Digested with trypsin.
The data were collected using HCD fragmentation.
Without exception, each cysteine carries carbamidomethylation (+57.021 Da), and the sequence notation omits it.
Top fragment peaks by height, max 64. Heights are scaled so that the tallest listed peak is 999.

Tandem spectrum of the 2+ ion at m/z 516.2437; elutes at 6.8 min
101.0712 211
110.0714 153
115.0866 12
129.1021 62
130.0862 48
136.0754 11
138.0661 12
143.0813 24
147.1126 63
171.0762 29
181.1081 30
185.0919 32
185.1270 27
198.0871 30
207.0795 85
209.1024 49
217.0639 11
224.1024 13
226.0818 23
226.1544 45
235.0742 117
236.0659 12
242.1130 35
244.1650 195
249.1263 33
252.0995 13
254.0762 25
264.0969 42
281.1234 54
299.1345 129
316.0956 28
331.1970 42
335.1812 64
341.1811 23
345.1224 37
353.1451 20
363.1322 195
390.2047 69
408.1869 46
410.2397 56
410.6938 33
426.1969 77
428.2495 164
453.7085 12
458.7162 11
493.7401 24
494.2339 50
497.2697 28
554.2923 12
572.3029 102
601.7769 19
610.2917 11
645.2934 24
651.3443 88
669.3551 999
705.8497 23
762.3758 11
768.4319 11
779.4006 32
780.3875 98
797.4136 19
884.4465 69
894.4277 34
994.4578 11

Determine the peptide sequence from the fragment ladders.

In neutral form, the 2+ precursor at m/z 516.2437 has a mass of 1030.473 Da.

From a start of water plus a proton (19.018), the y ions read from the C-terminal end:
y1 147.1126: +128.0948 = K
y2 244.1650: +97.0524 = P
y3 331.1970: +87.0320 = S
y4 428.2495: +97.0525 = P
y6 572.3029: +144.0534 = maybe G + S; order not shown
y7 669.3551: +97.0522 = P
y8 797.4136: +128.0585 = Q
y9 884.4465: +87.0329 = S
From the last y ion up to MH+: 147.03 = M(+15.99)

b series, reading in from the N-terminus, initial value a proton (1.007):
b2 235.0742: +234.0669 = maybe M(+15.99) + S; order not shown
b3 363.1322: +128.0580 = Q

Partial sequence: M(ox)SQP[144.0534 Da]PSPK.

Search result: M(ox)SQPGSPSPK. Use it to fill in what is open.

144.0534 = GS (calculated 144.053)
Peptide mass: 1030.475 Da (calculated).

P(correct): 0.99
Ions assigned: y7 at 669.3551, imm(Q) at 101.0712, y2 at 244.1650, b3 at 363.1322, y4 at 428.2495, b3-CH4SO at 299.1345, b2 at 235.0742, y6 at 572.3029, y8-NH3 at 780.3875, y7-H2O at 651.3443, a2 at 207.0795, internal PGSPS at 426.1969, y8-H2O++ at 390.2047, y9 at 884.4465, y7++ at 335.1812, y1 at 147.1126, y1-H2O at 129.1021, y4-H2O at 410.2397, y1-NH3 at 130.0862, y2-H2O at 226.1544, y3 at 331.1970, b3-H2O at 345.1224, internal PGS at 242.1130, internal SP at 185.0919, y8-H2O at 779.4006, b2-CH4SO at 171.0762, y5-H2O at 497.2697, y8 at 797.4136, internal PGS-H2O at 224.1024, y6-H2O at 554.2923, b2-H2O at 217.0639